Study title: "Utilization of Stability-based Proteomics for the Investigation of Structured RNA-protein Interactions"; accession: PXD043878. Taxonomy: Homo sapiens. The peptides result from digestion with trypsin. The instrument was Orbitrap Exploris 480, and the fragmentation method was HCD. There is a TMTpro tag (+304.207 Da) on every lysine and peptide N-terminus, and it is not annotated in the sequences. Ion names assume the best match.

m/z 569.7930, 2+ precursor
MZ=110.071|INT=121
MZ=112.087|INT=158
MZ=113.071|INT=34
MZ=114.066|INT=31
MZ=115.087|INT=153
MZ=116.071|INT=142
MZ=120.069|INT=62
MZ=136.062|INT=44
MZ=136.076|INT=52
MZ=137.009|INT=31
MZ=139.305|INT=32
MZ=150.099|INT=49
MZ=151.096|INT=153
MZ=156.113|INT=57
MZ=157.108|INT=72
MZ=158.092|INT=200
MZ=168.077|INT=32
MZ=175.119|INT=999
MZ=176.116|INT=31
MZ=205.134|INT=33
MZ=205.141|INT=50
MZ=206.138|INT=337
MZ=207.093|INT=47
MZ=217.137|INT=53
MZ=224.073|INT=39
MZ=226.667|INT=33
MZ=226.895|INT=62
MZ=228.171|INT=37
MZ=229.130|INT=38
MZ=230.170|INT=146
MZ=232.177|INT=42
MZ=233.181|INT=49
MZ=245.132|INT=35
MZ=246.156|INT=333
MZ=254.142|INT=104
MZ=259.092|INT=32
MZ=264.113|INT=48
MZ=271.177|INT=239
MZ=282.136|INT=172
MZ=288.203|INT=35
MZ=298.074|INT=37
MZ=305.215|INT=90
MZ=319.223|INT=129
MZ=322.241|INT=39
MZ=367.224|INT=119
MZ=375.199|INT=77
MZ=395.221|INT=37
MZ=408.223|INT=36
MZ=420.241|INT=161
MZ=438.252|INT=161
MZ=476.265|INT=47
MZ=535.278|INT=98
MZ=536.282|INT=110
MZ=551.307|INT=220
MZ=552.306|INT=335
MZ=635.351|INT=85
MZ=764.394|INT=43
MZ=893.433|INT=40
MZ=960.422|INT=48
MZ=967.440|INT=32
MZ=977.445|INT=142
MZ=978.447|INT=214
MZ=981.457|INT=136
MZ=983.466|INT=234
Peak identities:
- y1, 175.119
- y2, 246.156
- y3, 375.199
- b1, 408.223
- b2, 536.282
- b3, 635.351
- b4, 764.394
- b5, 893.433
- y1-H2O, 157.108
- y1-NH3, 158.092
- y2-NH3, 229.130
- imm R-NH3, 112.087
- intact tag, 305.215
Likeliest peptide: CQVEEAR (prob. 98%)
PTMs: only the fixed ones; Share of listed intensity explained: 32%; From protein: Structural maintenance of chromosomes flexible hinge domain-containing protein 1 (SMCHD1, A6NHR9); Stretches of unproven order: none